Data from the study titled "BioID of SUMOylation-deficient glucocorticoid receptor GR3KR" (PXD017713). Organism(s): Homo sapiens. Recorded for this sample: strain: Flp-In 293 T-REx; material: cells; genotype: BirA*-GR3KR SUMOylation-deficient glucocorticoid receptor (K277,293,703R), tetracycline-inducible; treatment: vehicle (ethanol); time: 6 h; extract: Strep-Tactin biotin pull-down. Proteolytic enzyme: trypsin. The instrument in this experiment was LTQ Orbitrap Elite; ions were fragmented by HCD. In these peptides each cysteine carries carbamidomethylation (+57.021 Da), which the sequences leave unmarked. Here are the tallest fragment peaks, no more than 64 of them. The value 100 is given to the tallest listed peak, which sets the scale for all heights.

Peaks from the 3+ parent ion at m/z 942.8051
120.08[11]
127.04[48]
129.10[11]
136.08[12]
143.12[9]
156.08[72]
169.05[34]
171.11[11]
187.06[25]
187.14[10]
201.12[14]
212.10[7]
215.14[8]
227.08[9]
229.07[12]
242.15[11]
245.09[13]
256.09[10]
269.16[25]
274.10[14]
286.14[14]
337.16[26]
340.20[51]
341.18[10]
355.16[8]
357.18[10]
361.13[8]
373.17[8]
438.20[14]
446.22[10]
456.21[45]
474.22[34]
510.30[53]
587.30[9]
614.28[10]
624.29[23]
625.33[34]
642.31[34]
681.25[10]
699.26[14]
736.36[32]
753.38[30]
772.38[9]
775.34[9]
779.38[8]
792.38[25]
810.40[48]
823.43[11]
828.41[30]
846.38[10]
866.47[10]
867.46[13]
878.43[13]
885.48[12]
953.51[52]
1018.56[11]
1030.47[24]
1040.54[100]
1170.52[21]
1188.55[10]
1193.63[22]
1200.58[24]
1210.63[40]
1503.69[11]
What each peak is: y1 +H at 156.08 | y2 +L at 269.16 | y3 +A at 340.20 | y5 +GL at 510.30 | y6 +D at 625.33 | y7 +Q at 753.38 | y8 +L at 866.47 | y9 +S at 953.51 | y10 +S at 1040.54 | y12 +GI at 1210.63 | b3 +EGS at 274.10 | b5 +LS at 474.22 | b7 +PA at 642.31 | b9 +SV at 828.41 | b13 at 1188.55 | b16 +LSD at 1503.69 | y7-17 at 736.36 | y12-17 at 1193.63 | b3-18 at 256.09 | b5-18 at 456.21 | b7-18 at 624.29 | b9-18 at 810.40 | b13-18 at 1170.52 | a5 at 446.22 | int. LG-28 at 143.12 | int. LG at 171.11 | int. TL-28 at 187.14 | int. SL at 201.12 | int. TL at 215.14 | int. LQ at 242.15 | int. DLG at 286.14 | int. LQD at 357.18 | int. GSDT at 361.13 | int. SDLG at 373.17
Top candidate: EGSLSPASVGSDTLSDLGISSLQDGLALH
ID confidence: 98%
Modifications: none | Chemical formula: C119H196N32O47 | Mass error: +0.1 ppm | Matched intensity: 67% | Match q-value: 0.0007 | Protein: Acetyl-CoA carboxylase 1 (ACACA, Q13085) | Species: Homo sapiens | Precursor neutral mass: 2825.393 Da | Peptide ends: one end was not made by the enzyme